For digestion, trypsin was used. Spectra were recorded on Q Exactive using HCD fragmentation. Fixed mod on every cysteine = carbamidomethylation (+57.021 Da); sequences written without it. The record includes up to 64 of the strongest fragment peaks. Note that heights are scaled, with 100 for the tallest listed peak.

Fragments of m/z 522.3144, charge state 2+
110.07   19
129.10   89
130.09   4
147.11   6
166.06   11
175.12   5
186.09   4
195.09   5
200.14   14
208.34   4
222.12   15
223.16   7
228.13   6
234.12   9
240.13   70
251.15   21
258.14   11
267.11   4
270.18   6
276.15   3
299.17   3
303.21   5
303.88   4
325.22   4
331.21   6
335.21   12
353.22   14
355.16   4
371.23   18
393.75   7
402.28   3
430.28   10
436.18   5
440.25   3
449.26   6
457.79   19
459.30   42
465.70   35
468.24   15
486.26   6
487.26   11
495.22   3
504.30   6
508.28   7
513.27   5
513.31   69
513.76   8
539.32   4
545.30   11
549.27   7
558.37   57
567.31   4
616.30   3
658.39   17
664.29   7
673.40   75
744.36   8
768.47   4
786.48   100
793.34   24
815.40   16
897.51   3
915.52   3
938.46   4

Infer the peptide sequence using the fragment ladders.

The precursor ion at m/z 522.3144 carries charge 2+, so its neutral mass is 1042.614 Da.

y-ion ladder, read starting at the C-terminus, from H2O plus a proton (19.018):
y1 147.11: +128.09 = K
y2 303.21: +156.10 = R
y3 402.28: +99.07 = V
y4 459.30: +57.02 = G
y5 558.37: +99.07 = V
y6 673.40: +115.03 = D
y7 786.48: +113.08 = L/I
From the final y ion to the full peptide (MH+): 257.14 = tentatively E + K, or R + T, order unknown

Reading from the N-terminal end, the b series starts at a proton (1.007):
b2 258.14: +257.13 = tentatively A + W, or E + K, or R + T, order unknown
b3 371.23: +113.09 = L/I
b4 486.26: +115.03 = D
b? 897.51: +411.25 = a stretch of undetermined residues
Remaining mass between the last b ion and MH+ - H2O: 128.10 = K

Sequence with mass gaps: [257.13]LDVGVRK. Leu and Ile weigh the same, so both are written L.

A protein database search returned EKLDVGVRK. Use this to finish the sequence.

257.13: EK, 257.138 by calculation
Calculated mass 1042.613 Da; observed 1042.614 Da.

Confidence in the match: confident, 99%
Fragment ions:
  129.10 y1-H2O
  130.09 y1-NH3
  147.11 y1
  240.13 b2-H2O
  258.14 b2
  303.21 y2
  353.22 b3-H2O
  371.23 b3
  393.75 y7²⁺
  402.28 y3
  440.25 b8-H2O²⁺
  449.26 b8²⁺
  457.79 y8²⁺
  459.30 y4
  468.24 b4-H2O
  486.26 b4
  513.31 prec-H2O²⁺
  558.37 y5
  567.31 b5-H2O
  673.40 y6
  768.47 y7-H2O
  786.48 y7
  897.51 b8
Further peaks fit a co-eluting peptide: LHEDLCEK [z=2] - b2 251.15, y2 276.15, y3 436.18, b4 495.22, y4 549.27, y5 664.29, y6 793.34